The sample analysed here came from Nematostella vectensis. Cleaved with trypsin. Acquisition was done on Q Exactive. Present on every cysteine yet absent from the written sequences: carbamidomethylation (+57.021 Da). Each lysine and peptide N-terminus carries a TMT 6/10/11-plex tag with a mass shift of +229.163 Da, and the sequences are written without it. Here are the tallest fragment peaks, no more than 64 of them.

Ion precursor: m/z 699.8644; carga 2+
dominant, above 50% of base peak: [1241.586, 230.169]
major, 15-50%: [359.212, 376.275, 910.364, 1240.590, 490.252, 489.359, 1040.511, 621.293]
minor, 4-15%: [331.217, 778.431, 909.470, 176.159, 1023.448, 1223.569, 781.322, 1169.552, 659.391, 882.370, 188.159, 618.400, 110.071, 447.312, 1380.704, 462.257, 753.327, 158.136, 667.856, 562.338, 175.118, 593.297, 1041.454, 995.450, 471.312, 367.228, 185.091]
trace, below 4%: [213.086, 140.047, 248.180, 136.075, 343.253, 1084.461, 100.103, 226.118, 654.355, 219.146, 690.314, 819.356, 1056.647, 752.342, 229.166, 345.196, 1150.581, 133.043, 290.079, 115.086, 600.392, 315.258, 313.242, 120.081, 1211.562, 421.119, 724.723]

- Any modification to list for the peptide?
  No, none.

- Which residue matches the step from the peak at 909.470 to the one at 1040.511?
  Peak-to-peak difference 131.041; matches methionine (M), residue mass 131.040.

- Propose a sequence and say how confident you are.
  EMMCELK
How sure: confident
Competing matches: none

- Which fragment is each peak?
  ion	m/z
y1	376.275
y2	489.359
y3	618.400
y4	778.431
y5	909.470
y6	1040.511
b1	359.212
b2	490.252
b3	621.293
b4	781.322
b5	910.364
b6	1023.448
y3-18	600.392
a1	331.217
a2	462.257
a3	593.297
a4	753.327
a5	882.370
a6	995.450
internal MCE	421.119
C(cam) immonium	133.043
whole tag	230.169

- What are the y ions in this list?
  y1, y2, y3, y4, y5 and y6.

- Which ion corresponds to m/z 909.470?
  The peak at m/z 909.470 is the ion y5, which here means the last 5 residues (MCELK), charge 1+.

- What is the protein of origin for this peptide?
  W2 domain-containing protein (NEMVEDRAFT_v1g218444, A7SW76), residues 522 to 528 (not unique: other genes encoding it, 2).